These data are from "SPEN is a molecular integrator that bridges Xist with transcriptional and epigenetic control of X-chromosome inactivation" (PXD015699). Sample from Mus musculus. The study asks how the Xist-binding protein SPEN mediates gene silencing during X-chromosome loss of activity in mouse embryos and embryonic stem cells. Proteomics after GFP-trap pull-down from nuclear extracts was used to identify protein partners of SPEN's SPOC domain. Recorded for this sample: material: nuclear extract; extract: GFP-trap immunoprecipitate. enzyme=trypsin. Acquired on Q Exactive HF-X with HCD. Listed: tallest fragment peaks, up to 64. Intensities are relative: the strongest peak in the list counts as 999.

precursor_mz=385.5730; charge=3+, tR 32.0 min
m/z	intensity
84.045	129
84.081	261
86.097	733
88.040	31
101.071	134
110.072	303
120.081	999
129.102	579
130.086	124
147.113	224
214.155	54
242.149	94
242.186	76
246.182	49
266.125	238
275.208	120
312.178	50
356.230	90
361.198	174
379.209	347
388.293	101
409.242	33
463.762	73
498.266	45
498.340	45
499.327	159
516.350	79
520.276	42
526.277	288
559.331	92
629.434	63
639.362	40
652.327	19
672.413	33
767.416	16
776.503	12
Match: HQLFLQLKK
P(correct): 0.99
Modifications: none; Chemical formula: C55H91N15O12; Intensity explained: 91%; Backbone bonds with an ion: 7 of 8; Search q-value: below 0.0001; Source protein: G protein pathway suppressor 2 (Gps2, Q921N8); Observed mass: 1153.697 Da; Residues the ladder does not order: H1-Q2
Assignments:
84.045	129	Q-NH3 immonium
84.081	261	K-NH3 immonium
86.097	733	L/I immonium
88.040	31	?
101.071	134	Q immonium
110.072	303	H immonium
120.081	999	F immonium
129.102	579	y1-H2O
130.086	124	y1-NH3
147.113	224	y1
214.155	54	internal QL-CO
242.149	94	internal QL
242.186	76	internal LK
246.182	49	?
266.125	238	b2
275.208	120	y2
312.178	50	?
356.230	90	?
361.198	174	b3-H2O
379.209	347	b3
388.293	101	y3
409.242	33	?
463.762	73	?
498.266	45	?
498.340	45	y4-H2O
499.327	159	y4-NH3
516.350	79	y4
520.276	42	?
526.277	288	b4
559.331	92	?
629.434	63	y5
639.362	40	b5
652.327	19	?
672.413	33	?
767.416	16	b6
776.503	12	y6